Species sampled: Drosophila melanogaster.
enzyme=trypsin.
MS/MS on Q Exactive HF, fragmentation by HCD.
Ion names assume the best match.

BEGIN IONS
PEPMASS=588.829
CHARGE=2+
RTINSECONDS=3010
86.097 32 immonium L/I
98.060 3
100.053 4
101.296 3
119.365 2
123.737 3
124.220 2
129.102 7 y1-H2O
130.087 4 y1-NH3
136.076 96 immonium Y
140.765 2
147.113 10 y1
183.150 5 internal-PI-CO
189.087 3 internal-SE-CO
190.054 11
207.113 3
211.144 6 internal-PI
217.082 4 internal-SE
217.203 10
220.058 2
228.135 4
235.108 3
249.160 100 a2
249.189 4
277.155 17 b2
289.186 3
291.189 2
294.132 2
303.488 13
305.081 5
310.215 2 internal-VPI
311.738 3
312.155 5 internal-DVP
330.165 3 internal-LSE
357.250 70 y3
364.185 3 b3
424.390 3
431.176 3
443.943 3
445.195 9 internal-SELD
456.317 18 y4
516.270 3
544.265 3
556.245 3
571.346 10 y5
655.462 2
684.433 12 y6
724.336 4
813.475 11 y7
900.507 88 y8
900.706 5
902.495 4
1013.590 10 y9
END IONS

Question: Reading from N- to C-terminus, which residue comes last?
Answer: The residue is lysine (K).

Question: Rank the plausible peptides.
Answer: YLSELDVPIK
Assignment confidence: near certain, 99%

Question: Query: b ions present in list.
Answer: b2 and b3.

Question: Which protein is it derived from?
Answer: Phosphomannomutase (Pmm2, Q9VTZ6), residues 112 to 121.

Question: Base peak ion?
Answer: The ion at m/z 249.160 is a2, corresponding to the first 2 residues (YL), charge 1+, minus CO.